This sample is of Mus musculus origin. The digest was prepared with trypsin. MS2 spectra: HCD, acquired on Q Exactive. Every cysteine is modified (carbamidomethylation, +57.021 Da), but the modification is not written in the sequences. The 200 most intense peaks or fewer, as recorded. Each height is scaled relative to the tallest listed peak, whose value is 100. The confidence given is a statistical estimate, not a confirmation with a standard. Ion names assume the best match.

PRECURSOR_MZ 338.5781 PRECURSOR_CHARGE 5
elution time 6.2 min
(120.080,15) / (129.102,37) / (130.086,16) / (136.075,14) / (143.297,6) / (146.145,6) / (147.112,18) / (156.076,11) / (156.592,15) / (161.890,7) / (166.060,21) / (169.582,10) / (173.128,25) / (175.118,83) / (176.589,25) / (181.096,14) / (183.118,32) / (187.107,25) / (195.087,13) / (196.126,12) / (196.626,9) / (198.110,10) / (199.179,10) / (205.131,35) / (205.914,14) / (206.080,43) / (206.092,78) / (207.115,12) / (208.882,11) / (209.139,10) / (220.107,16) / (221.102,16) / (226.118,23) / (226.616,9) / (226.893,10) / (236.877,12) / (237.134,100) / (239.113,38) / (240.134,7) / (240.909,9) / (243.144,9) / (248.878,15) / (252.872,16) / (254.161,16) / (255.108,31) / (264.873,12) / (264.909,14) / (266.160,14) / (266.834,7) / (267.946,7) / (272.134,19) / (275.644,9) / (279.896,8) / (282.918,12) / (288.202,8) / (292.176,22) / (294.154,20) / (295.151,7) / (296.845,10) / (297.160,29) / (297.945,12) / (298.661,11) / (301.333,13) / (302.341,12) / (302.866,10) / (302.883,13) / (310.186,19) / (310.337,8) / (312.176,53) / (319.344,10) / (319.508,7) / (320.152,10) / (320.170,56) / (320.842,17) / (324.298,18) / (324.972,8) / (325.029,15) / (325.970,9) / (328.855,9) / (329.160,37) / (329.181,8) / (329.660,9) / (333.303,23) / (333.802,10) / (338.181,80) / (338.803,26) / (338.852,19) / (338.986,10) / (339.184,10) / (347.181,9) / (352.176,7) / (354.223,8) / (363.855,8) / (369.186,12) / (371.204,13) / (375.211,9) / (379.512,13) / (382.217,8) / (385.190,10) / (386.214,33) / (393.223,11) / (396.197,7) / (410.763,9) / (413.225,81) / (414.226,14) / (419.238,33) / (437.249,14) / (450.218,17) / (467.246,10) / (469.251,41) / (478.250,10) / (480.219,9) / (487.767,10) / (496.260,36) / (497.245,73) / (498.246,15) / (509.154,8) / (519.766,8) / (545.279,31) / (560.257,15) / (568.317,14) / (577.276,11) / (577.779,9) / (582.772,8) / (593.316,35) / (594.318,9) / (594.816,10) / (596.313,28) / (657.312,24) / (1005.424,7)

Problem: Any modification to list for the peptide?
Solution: Yes: oxidation on M11.

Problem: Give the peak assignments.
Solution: 175.118 (y1), 312.176 (y2), 156.592 (y2(2+)), 413.225 (y3), 207.115 (y3(2+)), 560.257 (y4), 657.312 (y5), 329.160 (y5(2+)), 519.766 (y8(2+)), 577.276 (y9(2+)), 385.190 (y9(3+)), 237.134 (b2), 437.249 (b4), 295.151 (y2-17), 396.197 (y3-17), 198.110 (y3-18(2+)), 496.260 (y4-64), 593.316 (y5-64), 297.160 (y5-64(2+)), 320.152 (y5-18(2+)), 487.767 (y8-64(2+)), 545.279 (y9-64(2+)), 320.170 (b3-18), 419.238 (b4-18), 209.139 (a2), 310.186 (a3), 338.181 (int(HTV)), 369.186 (int(DRP)), 371.204 (int(VDR)), 382.217 (int(RPQ)), 497.245 (int(DRPQ)), 329.660 (y5(2+) isotope), 414.226 (y3 isotope), 498.246 (int(DRPQ) isotope), 577.779 (y9(2+) isotope), 594.318 (y5-64 isotope)

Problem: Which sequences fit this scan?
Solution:
1. VHTVVDRPQPM(+15.99)THR - 99%